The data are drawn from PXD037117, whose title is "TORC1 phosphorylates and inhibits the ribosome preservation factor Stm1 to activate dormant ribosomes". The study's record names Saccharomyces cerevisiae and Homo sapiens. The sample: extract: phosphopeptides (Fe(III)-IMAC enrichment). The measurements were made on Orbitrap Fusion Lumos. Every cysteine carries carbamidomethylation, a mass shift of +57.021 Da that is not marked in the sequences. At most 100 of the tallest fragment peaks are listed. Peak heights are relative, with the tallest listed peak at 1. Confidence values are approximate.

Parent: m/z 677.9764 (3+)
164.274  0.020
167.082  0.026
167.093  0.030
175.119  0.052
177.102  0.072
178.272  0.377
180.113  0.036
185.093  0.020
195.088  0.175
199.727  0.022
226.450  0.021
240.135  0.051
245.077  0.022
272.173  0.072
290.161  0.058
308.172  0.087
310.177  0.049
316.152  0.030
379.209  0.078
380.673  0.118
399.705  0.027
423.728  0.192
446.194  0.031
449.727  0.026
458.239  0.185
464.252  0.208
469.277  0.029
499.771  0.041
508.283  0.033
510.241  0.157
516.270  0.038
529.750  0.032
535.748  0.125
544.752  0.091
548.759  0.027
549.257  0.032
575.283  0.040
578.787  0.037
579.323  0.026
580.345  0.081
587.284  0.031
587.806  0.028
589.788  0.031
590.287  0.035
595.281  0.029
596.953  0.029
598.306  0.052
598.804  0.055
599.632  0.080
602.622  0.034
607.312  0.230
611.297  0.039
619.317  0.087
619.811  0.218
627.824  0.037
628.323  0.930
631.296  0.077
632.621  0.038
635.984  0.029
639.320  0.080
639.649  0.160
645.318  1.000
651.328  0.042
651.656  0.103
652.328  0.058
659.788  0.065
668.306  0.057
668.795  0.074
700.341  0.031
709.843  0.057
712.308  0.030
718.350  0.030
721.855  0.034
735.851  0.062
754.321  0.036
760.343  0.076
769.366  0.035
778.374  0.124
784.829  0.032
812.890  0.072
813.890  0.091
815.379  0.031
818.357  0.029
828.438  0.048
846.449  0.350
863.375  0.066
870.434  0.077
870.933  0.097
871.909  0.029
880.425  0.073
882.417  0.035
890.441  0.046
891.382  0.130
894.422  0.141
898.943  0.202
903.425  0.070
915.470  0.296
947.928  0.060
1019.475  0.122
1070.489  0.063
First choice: HGLAHDEMKS(ph)PREPGYK
Est. probability: 99%
Alternative assignments: -
Modifications: phosphorylation on S10; Chemical formula: C84H131N26O29PS; Error: +2.0 ppm; Intensity explained: 53%; Bond coverage: 12 of 16; Precursor neutral mass: 2030.907 Da; Residues whose order the peaks leave open: P11-E13, P14-G15, Y16-K17
What each peak is: y2 = 310.177 | y4 = 464.252 | y7 = 846.449 | y7²⁺ = 423.728 | y16²⁺ = 947.928 | b2 = 195.088 | b3 = 308.172 | b4 = 379.209 | b5 = 516.270 | b6 = 631.296 | b6²⁺ = 316.152 | b7 = 760.343 | b7²⁺ = 380.673 | b8 = 891.382 | b8²⁺ = 446.194 | b9 = 1019.475 | b9²⁺ = 510.241 | y5-H2O = 575.283 | y7-H2O = 828.438 | y8-H3PO4 = 915.470 | y8-H3PO4²⁺ = 458.239 | y10-H3PO4²⁺ = 587.806 | y11-H3PO4²⁺ = 652.328 | y12-H3PO4²⁺ = 709.843 | y13-H3PO4²⁺ = 778.374 | y13-H2O²⁺ = 818.357 | y14-H3PO4²⁺ = 813.890 | y15-H3PO4²⁺ = 870.434 | y16-H3PO4²⁺ = 898.943 | b3-H2O = 290.161 | b10-H3PO4²⁺ = 544.752 | b13-H3PO4²⁺ = 735.851 | b15-H3PO4²⁺ = 812.890 | b16-H3PO4²⁺ = 894.422 | a2 = 167.093 | a8 = 863.375 | parent-H3PO4³⁺ = 645.318 | internal-DE = 245.077 | internal-KS(ph)PR = 549.257 | internal-PREPGY = 700.341 | y15-H3PO4²⁺ isotope = 870.933